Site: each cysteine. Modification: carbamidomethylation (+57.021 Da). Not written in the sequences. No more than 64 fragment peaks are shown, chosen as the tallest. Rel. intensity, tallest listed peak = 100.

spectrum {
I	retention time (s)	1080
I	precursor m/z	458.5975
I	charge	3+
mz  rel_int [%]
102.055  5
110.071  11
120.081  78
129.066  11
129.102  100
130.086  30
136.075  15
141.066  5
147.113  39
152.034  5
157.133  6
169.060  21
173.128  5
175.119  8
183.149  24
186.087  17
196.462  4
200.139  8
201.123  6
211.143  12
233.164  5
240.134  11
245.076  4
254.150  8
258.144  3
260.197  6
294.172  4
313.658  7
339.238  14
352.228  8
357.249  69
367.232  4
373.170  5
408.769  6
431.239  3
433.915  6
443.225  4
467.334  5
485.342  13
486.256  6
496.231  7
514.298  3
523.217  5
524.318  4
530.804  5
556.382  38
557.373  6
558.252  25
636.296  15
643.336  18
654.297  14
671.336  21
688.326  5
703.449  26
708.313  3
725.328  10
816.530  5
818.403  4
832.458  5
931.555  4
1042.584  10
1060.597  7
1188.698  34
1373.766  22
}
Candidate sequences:
- GQKEDLFAKPIK [confident]
Error: -0.6 ppm
Intensity explained: 76%
Bonds covered: 10 of 11
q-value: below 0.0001
From protein: ABM domain-containing protein (SMACR_08212, A0A8S8ZF44)
Residues: 81-92
Neutral mass: 1372.771 Da
Fragment matches:
* 102.055 = imm E
* 120.081 = imm F
* 129.102 = y1-H2O
* 130.086 = y1-NH3
* 147.113 = y1
* 169.060 = b2-NH3
* 183.149 = internal PI-CO
* 186.087 = b2
* 200.139 = internal AK
* 211.143 = internal PI
* 240.134 = internal KE-H2O
* 245.076 = internal ED
* 258.144 = internal KE
* 260.197 = y2
* 339.238 = y3-H2O
* 352.228 = y6++
* 357.249 = y3
* 373.170 = internal KED
* 408.769 = y7++
* 443.225 = b4
* 467.334 = y4-H2O
* 485.342 = y4
* 486.256 = internal KEDL
* 530.804 = y9++
* 556.382 = y5
* 558.252 = b5
* 643.336 = a6
* 671.336 = b6
* 703.449 = y6
* 816.530 = y7
* 818.403 = b7
* 931.555 = y8
* 1042.584 = y9-H2O
* 1060.597 = y9
* 1188.698 = y10

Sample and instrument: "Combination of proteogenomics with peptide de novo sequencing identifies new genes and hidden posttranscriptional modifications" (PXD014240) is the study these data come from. Species sampled: Sordaria macrospora. The sample: strain: R19027 (wild type); genotype: wild type; genome: PRJNA391581; material: mycelium; time: 7 days; medium: BMM liquid medium; method: trypsin digestion, pH 8. Protease for the digest: trypsin.